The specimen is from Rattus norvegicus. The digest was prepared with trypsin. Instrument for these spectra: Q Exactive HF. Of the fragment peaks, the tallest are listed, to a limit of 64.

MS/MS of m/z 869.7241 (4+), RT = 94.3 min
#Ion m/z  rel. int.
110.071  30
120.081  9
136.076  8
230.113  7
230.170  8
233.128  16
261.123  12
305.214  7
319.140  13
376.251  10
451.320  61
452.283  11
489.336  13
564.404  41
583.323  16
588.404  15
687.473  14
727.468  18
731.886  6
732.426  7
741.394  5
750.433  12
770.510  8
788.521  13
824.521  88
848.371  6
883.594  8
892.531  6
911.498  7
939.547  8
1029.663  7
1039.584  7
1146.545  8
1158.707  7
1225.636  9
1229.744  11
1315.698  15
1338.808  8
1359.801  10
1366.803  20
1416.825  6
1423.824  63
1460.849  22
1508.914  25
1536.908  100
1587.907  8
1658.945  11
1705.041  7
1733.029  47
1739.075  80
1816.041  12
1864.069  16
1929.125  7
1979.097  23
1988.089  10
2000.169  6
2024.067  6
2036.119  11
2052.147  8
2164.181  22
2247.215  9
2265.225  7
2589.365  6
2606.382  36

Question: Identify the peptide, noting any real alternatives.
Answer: [+304.2071]-ALVVTIQEAHGLPVMDGQTQGSDPYIK[+304.2071]
Probability correct: 99%

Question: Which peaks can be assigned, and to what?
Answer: y1 = 451.320 | y2 = 564.404 | y3 = 727.468 | y4 = 824.521 | y5 = 939.547 | b1 = 376.251 | b2 = 489.336 | b3 = 588.404 | b4 = 687.473 | b5 = 788.521 | b7 = 1029.663 | b8 = 1158.707 | b9 = 1229.744 | b10 = 1366.803 | b11 = 1423.824 | b12 = 1536.908 | b14 = 1733.029 | b15 = 1864.069 | b16 = 1979.097 | b17 = 2036.119 | b18 = 2164.181 | b19 = 2265.225 | b5-H2O = 770.510 | b6-H2O = 883.594 | b19-H2O = 2247.215 | a10 = 1338.808 | a12 = 1508.914 | a14 = 1705.041 | int QT = 230.113 | int PY-CO = 233.128 | int PY = 261.123 | immonium H = 110.071 | immonium Y = 136.076 | cleaved tag = 305.214

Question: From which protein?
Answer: Synaptotagmin-11 (Syt11, O08835), residues 172 to 198.

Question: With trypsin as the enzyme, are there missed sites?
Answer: No site was missed.

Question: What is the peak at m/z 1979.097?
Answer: The identity of the m/z 1979.097 peak is b16: the first 16 residues (ALVVTIQEAHGLPVMD), charge 1+.

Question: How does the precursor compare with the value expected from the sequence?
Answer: Calculated m/z 869.7242 implies an error of -0.1 ppm.